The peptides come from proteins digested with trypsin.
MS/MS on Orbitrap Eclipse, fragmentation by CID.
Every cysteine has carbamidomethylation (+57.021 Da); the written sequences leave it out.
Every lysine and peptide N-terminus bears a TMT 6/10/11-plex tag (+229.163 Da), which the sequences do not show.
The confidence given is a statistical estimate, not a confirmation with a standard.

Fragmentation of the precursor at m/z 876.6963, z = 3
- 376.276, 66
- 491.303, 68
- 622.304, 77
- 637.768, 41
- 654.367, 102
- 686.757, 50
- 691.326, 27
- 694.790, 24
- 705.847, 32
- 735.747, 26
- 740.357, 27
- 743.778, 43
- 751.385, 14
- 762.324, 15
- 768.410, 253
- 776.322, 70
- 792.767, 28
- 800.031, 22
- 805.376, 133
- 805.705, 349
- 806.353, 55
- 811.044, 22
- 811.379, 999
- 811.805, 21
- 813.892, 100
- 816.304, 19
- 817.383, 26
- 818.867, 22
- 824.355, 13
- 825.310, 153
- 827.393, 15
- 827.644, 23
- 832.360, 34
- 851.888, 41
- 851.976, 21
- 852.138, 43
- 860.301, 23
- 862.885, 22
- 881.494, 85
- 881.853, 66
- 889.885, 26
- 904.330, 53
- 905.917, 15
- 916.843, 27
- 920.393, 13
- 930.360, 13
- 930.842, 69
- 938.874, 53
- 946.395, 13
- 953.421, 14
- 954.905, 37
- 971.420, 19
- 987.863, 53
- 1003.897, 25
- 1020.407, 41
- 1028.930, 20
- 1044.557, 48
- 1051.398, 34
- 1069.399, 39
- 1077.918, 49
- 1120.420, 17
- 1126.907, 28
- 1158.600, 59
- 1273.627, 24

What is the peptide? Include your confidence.
* YNDS(+79.97)DFS(+79.97)HDNYINYDK	confident

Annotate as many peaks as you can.
y1 376.276
y2 491.303
b3 622.304
y3 654.367
b9-H3PO4++ 686.757
b4-H3PO4 691.326
y9++ 705.847
b9++ 735.747
y10-H3PO4++ 740.357
b10-H3PO4++ 743.778
y4-NH3 751.385
y4 768.410
b10++ 792.767
b5-H3PO4 806.353
y11-H3PO4++ 813.892
b11-H3PO4++ 825.310
y11++ 862.885
y5 881.494
b12-H3PO4++ 881.853
b5 904.330
y12++ 920.393
b12++ 930.842
b13-H3PO4++ 938.874
b6-H3PO4 953.421
y13-H3PO4++ 954.905
b13++ 987.863
y13++ 1003.897
b14-H3PO4++ 1020.407
y6 1044.557
b6 1051.398
b14++ 1069.399
b15-H3PO4++ 1077.918
b7-H3PO4 1120.420
b15++ 1126.907
y7 1158.600
y8 1273.627

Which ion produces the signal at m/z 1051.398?
Ion b6 is the peak at m/z 1051.398: the first 6 residues (YNDSDF), charge 1+.

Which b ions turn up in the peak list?
b3, b5, b6, b9, b10, b12, b13, b14 and b15.

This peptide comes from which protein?
Uncharacterized protein (PF3D7_1121100, Q8IIF6), residues 551 to 566.

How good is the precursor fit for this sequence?
The error is +0.4 ppm relative to the theoretical m/z of 876.6960.